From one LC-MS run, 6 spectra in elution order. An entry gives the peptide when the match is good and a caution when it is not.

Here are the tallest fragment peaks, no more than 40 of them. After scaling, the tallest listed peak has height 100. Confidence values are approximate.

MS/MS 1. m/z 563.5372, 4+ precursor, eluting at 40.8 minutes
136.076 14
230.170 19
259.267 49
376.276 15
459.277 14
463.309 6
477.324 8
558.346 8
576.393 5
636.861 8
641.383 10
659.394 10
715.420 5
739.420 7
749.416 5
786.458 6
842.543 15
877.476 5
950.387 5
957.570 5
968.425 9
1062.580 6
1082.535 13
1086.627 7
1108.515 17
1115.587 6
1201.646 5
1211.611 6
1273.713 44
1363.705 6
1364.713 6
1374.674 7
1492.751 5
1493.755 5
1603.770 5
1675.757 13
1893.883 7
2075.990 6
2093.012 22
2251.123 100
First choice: (tmt)-RAYEQYSAQPDDLSK(tmt) + a sodium ion in place of a proton (+21.982 Da) (site open)
Estimated probability: 40%
Runners-up: none found
Annotation: y1 +K(tmt) (376.28); y2 +S (463.31); y3 +L (576.39); y9 (1211.61); y10 +Y (1374.67); b4 (749.42); b5 +Q (877.48); b12 (1675.76); Y immonium (136.08); tag ion (230.17)

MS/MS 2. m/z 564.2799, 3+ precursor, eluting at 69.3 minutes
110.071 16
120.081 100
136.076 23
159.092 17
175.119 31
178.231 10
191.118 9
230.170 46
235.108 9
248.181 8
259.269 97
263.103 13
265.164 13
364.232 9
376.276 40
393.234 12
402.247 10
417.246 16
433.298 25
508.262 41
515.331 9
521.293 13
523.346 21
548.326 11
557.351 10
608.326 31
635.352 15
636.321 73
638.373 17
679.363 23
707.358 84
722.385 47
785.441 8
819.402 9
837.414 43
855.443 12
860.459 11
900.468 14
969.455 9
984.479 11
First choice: (tmt)-YN(deam)GAAFDSAFIER
Estimated probability: 99%
Runners-up: none found
Annotation: y1 +R (175.12); y3 +IE (417.25); y5 +AF (635.35); y6 +S (722.39); y7 +D (837.41); y8 +F (984.48); b1 +(tmt)-Y (393.23); b2 +N(deam) (508.26); b4 +GA (636.32); b5 +A (707.36); b7 +FD (969.46); y7-18 (819.40); a4 (608.33); a5 (679.36); int FD-28 (235.11); int FD (263.10); F immonium (120.08); Y immonium (136.08); tag ion (230.17)

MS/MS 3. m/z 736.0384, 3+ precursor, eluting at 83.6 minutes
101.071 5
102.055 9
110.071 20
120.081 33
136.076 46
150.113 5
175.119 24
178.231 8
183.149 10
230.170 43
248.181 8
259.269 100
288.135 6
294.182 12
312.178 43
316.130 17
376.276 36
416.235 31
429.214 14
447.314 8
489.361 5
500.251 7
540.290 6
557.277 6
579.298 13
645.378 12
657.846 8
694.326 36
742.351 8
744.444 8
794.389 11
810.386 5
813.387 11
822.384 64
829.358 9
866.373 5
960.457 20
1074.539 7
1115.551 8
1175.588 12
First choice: (tmt)-AN(deam)YDQPLTIFASDIDHR
Estimated probability: 98%
Runners-up: none found
Annotation: y1 +R (175.12); y2 +H (312.18); y4 +ID (540.29); y6 +SD (742.35); y7 +A (813.39); y8 +F (960.46); b2 +(tmt)-AN(deam) (416.24); b3 +Y (579.30); b4 +D (694.33); b5 +Q (822.38); b8-18 (1115.55); a5 (794.39); Q immonium (101.07); H immonium (110.07); F immonium (120.08); Y immonium (136.08); tag ion (230.17)

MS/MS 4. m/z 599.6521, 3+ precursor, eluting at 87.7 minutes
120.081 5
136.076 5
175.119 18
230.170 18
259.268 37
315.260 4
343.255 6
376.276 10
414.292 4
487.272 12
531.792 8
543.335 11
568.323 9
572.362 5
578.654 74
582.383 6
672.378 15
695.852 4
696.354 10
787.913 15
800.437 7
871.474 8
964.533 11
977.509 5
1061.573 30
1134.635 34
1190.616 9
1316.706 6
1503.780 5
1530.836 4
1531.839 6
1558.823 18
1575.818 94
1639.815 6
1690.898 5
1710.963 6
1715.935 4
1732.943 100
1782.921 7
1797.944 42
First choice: (tmt)-IAEEAGAVAVM(ox)ALER with a sodium ion in place of a proton (+21.982 Da) (unlocalised)
Estimated probability: 40%
Runners-up: none found
Annotation: y1 +R (175.12); b1 +(tmt)-I (343.26); b2 +A (414.29); b3 +E (543.34); b4 +E (672.38); b6 +AG (800.44); b7 +A (871.47); y11-64 (1061.57); y12-64 (1190.62); b14-64 (1558.82); a1 (315.26); tag ion (230.17)

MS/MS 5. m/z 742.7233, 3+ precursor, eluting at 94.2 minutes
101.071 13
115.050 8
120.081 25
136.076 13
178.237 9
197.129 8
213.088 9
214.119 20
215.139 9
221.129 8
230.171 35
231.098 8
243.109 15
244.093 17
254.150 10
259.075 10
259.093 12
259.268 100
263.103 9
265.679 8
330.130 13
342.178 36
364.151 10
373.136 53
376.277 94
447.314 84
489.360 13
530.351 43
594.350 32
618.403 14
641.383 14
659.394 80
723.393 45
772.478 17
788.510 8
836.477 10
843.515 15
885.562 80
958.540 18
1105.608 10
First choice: VNQIGTLTETFDAIEM(ox)AK(tmt)
Estimated probability: 90%
Runners-up: none found
Annotation: y1 +K(tmt) (376.28); y2 +A (447.31); y3 +M(ox) (594.35); y4 +E (723.39); y5 +I (836.48); b2 +VN (214.12); b3 +Q (342.18); y3-64 (530.35); y4-64 (659.39); y5-64 (772.48); y6-64 (843.52); y7-64 (958.54); y8-64 (1105.61); int TFD (364.15); Q immonium (101.07); F immonium (120.08); tag ion (230.17)

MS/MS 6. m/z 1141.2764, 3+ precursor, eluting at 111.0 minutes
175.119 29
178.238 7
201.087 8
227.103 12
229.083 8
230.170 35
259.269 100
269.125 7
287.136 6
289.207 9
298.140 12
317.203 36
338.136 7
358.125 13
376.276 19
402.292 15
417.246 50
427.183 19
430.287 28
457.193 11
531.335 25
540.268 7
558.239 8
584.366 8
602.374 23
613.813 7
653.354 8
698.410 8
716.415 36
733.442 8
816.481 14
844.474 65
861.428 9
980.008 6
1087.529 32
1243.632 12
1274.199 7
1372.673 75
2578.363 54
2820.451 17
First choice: (tmt)-SITANQPEAELIVLLIDERPEEVTDIER
Estimated probability: 90%
Runners-up: none found
Annotation: y1 +R (175.12); y3 +IE (417.25); y7 (861.43); y9 +PE (1087.53); y10 +R (1243.63); y11 +E (1372.67); y22 (2578.36); y24 +NQ (2820.45); b1 +(tmt)-S (317.20); b2 +I (430.29); b3 +T (531.34); b4 +A (602.37); b5 +N (716.42); b6 +Q (844.47); y2-17 (287.14); b4-18 (584.37); b5-18 (698.41); a1 (289.21); a2 (402.29); a6 (816.48); int EA (201.09); int PE (227.10); int PEA (298.14); int PEAE (427.18); int PEAEL (540.27); int PEAELI (653.35); tag ion (230.17)

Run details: Species: Bacillus subtilis PY79. Recorded for this sample: strain: PY79; material: mature spores; extract: high pH reversed-phase peptide fraction; fraction: 2. The digestion used trypsin. Acquired on Orbitrap Fusion.